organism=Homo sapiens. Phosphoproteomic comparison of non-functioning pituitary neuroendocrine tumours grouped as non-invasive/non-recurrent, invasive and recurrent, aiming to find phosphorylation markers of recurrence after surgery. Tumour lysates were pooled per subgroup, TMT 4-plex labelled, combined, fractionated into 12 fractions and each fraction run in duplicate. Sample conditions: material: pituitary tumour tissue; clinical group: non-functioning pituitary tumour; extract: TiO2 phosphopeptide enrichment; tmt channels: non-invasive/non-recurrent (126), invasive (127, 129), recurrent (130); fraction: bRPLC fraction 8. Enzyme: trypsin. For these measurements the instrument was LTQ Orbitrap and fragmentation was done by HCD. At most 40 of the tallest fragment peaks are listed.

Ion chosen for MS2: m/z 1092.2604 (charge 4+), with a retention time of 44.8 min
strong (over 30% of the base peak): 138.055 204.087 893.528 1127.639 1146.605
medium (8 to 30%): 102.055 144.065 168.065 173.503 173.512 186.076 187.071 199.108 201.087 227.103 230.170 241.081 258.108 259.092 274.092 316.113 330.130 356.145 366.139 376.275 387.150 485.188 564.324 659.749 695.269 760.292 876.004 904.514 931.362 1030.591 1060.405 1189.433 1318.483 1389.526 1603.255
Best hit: REEEEEEEEEAEAGEEAVPEEEGPTVVLNPHPSLGYK[+229.1629]
Est. probability: 0.90
Molecular formula: C183[13C]4H286N45[15N]O74
Share of listed intensity explained: 64%
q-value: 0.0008
Protein match: Chromogranin-A (CHGA, P10645)
Location: 227-263
Protein's organism: Homo sapiens
Neutral mass: 4365.012 Da
Annotated peaks: imm(E) (102.055) | internal GE (187.071) | internal PT (199.108) | internal EA (201.087) | internal PE (227.103) | cleaved tag (230.170) | internal EE-H2O (241.081) | internal EAG (258.108) | internal EE (259.092) | internal GEE (316.113) | internal EEA (330.130) | internal PEE (356.145) | y1 (376.275) | internal EAGE (387.150) | internal PEEE (485.188) | y8(2+) (564.324) | b10(2+) (659.749) | b11(2+) (695.269) | y14(2+) (876.004) | y6 (893.528) | y15(2+) (904.514) | b7 (931.362) | y7 (1030.591) | b8 (1060.405) | y8 (1127.639) | y19(2+) (1146.605) | b10 (1318.483) | b11 (1389.526)